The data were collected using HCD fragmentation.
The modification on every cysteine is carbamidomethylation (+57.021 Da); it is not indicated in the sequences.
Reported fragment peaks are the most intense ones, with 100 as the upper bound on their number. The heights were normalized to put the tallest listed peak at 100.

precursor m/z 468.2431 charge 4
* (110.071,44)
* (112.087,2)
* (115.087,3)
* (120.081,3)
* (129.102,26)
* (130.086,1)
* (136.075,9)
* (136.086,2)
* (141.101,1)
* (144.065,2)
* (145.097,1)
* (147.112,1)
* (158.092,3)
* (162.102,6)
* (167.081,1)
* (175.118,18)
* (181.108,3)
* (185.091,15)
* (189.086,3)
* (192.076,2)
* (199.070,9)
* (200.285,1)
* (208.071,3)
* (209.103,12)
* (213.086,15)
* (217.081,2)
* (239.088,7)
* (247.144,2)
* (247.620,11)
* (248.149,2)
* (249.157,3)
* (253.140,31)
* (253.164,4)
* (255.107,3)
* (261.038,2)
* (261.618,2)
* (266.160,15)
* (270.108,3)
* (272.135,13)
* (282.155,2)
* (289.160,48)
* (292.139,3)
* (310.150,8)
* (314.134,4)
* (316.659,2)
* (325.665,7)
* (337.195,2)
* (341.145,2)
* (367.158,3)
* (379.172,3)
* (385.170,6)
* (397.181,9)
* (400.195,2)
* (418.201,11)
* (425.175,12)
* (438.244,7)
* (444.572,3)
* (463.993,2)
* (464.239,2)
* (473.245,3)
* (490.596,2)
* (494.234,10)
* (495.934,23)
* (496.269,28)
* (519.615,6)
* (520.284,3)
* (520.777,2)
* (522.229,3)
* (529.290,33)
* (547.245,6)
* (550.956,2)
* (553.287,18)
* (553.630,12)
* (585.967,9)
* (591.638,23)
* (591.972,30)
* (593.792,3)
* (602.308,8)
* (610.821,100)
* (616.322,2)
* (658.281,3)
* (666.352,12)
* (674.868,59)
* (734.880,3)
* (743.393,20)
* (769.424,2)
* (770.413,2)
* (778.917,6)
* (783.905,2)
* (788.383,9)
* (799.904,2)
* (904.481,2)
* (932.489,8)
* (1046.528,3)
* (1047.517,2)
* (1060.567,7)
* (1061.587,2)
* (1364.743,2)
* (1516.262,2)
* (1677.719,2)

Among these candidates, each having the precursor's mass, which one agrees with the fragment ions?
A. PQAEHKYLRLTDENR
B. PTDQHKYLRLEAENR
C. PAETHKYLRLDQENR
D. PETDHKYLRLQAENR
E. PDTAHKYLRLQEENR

(E)
How many b and y ions match? 4 for A, 7 for B, 4 for C, 4 for D and 19 for E.

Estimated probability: 99%
Assigned peaks:
ion	m/z
y1 +R	175.118
y2 +N	289.160
y3 +E	418.201
y4 +E	547.245
y6 +LQ	788.383
y8++ +LR	529.290
y9++ +Y	610.821
y10++ +K	674.868
y11++ +H	743.393
y11+++	495.934
y12++ +A	778.917
y12+++	519.615
y14+++ +DT	591.638
b2 +PD	213.086
b3 +T	314.134
b4 +A	385.170
b5 +H	522.229
b5++	261.618
b6++ +K	325.665
y1-NH3	158.092
y2-NH3	272.135
y3-H2O	400.195
y5-NH3	658.281
y8-H2O++	520.284
y8-NH3++	520.777
y9-NH3++	602.308
y10-NH3++	666.352
y11-NH3++	734.880
b4-H2O	367.158
b6-H2O++	316.659
a2	185.091
a5	494.234
int. AH-CO	181.108
int. DT-CO	189.086
int. DT-H2O	199.070
int. AH	209.103
int. DT	217.081
int. HK	266.160
int. TAH-H2O	292.139
int. TAH	310.150
int. AHK	337.195
int. DTAH	425.175
int. TAHK	438.244
imm H	110.071
imm R-NH3	112.087
imm Y	136.075
y11+++ M+1	496.269
y14+++ M+1	591.972